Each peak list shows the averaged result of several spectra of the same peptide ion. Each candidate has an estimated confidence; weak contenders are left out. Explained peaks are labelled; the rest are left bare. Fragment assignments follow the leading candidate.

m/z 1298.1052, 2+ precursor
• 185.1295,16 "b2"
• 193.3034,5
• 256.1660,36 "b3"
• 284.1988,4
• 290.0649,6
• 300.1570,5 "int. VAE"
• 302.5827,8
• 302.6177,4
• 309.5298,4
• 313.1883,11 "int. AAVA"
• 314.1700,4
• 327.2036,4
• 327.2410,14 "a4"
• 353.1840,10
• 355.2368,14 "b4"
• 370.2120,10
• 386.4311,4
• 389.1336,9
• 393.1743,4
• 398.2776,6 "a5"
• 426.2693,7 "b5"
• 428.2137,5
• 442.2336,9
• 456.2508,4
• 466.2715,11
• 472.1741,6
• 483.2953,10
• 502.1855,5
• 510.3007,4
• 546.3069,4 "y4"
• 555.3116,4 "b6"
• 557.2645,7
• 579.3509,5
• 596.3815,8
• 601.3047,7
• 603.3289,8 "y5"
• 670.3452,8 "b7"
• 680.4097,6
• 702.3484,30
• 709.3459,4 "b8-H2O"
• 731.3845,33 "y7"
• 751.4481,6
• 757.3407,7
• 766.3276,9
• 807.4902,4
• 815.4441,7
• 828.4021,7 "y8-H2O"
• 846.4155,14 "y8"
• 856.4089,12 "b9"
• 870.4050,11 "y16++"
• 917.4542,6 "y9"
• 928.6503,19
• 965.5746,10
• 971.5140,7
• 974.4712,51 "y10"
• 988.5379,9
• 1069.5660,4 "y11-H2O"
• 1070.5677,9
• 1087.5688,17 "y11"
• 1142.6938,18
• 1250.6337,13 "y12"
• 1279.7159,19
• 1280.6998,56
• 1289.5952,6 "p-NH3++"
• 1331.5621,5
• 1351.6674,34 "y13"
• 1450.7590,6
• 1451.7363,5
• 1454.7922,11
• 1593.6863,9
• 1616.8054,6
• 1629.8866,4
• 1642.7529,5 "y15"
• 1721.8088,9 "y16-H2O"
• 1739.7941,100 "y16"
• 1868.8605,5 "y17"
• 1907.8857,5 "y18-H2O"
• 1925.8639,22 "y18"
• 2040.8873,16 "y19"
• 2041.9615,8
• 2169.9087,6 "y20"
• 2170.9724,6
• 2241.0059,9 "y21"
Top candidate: IAAVAEDGEPC(+57.02)V(+31.99)TYIGADGAGHYVK (prob. 99%)
Formula: C112H171N29O40S
Explained intensity: 55%
Protein match: 6-phosphogluconate dehydrogenase, decarboxylating (gnd, P00350)
Protein positions: 159-183
Organism: Escherichia coli
Order not shown by the fragments: I1-A2, C11-V12, G19-A20, H22-K25

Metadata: The material is from Escherichia coli. Dissociation method: HCD.